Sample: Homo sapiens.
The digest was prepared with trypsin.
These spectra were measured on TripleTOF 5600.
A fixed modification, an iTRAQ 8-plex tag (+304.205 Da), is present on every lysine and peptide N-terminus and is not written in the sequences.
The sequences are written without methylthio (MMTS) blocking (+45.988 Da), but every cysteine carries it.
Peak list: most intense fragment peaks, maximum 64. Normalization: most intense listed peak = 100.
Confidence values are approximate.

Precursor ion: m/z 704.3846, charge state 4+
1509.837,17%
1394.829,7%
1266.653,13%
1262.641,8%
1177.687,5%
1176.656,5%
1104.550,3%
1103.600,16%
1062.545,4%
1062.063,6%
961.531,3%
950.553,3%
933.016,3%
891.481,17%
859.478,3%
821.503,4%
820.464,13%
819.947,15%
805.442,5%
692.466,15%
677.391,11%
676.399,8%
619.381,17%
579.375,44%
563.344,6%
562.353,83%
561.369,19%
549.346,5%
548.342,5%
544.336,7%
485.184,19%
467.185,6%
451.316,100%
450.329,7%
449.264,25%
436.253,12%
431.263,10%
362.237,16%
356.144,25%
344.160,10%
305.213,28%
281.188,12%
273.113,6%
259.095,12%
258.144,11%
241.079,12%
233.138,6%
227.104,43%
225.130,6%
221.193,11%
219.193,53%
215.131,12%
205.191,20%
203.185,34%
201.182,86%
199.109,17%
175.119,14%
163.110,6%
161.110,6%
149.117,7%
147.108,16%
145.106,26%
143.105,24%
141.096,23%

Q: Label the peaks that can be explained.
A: 451.316 (y1 +K) | 579.375 (y2 +Q) | 692.466 (y3 +L) | 821.503 (y4 +E) | 950.553 (y5 +E) | 1176.656 (y7 +PE) | 362.237 (b1 +G) | 449.264 (b2 +S) | 562.353 (b3 +L) | 619.381 (b4 +G) | 891.481 (b7 +SQG) | 1394.829 (b9 +AK) | 1509.837 (b10 +D) | 819.947 (b11(2+) +E) | 561.369 (y2-H2O) | 1062.545 (y6-NH3) | 431.263 (b2-H2O) | 544.336 (b3-H2O) | 859.478 (b12-H2O(2+)) | 258.144 (internal-SLG) | 344.160 (internal-SQGA) | 356.144 (internal-EPE) | 676.399 (internal-GAKD) | 305.213 (intact tag)

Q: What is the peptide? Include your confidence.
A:
- GSLGSQGAKDEPEEELQK, 0.99

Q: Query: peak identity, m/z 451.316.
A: The peak at m/z 451.316 comes from y1, that is, the last residue (K), charge 1+.

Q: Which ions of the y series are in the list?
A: y1, y2, y3, y4, y5 and y7.